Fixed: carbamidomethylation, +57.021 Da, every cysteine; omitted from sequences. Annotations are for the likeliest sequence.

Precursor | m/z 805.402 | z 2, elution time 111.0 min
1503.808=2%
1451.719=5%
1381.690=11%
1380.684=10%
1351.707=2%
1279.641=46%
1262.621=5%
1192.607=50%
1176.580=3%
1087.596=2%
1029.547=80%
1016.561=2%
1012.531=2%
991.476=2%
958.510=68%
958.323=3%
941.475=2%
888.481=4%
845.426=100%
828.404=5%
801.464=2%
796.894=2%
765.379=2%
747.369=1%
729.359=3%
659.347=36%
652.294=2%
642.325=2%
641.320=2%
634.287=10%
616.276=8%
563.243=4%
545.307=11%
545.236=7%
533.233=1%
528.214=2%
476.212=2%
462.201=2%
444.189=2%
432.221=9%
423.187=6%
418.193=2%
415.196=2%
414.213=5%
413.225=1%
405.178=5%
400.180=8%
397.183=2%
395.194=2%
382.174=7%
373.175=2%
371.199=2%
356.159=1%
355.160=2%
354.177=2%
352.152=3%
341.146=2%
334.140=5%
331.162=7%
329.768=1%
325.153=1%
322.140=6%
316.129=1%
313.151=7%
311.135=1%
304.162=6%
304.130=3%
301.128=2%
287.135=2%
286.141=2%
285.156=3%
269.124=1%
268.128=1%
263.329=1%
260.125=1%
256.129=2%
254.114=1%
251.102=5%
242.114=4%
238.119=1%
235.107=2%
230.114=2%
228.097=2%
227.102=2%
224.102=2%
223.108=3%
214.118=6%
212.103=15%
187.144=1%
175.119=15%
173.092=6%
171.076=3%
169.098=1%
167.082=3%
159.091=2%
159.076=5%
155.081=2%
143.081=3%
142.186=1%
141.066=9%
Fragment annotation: 175.12 [y1], 304.16 [y2], 432.22 [y3], 545.31 [y4], 659.35 [y5], 845.43 [y6], 958.51 [y7], 1029.55 [y8], 1192.61 [y9], 1279.64 [y10], 1380.68 [y11], 1451.72 [y12], 159.08 [b2], 230.11 [b3], 331.16 [b4], 418.19 [b5], 652.29 [b7], 765.38 [b8], 287.14 [y2-NH3], 414.21 [y3-H2O], 415.20 [y3-NH3], 642.33 [y5-NH3], 828.40 [y6-NH3], 941.48 [y7-NH3], 1262.62 [y10-NH3], 141.07 [b2-H2O], 212.10 [b3-H2O], 313.15 [b4-H2O], 400.18 [b5-H2O], 563.24 [b6-H2O], 634.29 [b7-H2O], 747.37 [b8-H2O], 796.89 [precursor-NH3²⁺], 155.08 [int. TA-H2O], 173.09 [int. TA], 223.11 [int. SY-CO], 235.11 [int. YA], 242.11 [int. ATS-H2O], 251.10 [int. SY], 260.13 [int. ATS], 301.13 [int. WN], 304.13 [int. SYA-H2O], 322.14 [int. SYA], 334.14 [int. TSY-H2O], 352.15 [int. TSY], 423.19 [int. ATSY], 159.09 [Imm-W], 1381.69 [y11 13C]
What it could be:
1. GTATSYAIWNLQER [99%]
Molecular formula: C71H108N20O23; Calculated mass: 1608.7896 Da; Organism: Bdellovibrio bacteriovorus; Neutral mass: 1608.789 Da

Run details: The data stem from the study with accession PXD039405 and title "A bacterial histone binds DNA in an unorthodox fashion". Conditions of this sample: organism: Bdellovibrio bacteriovorus; material: cells; extract: whole cell extract; method: Q Exactive, HCD, 120 min gradient. Enzymatic digestion was performed using trypsin. Fragmentation technique: HCD.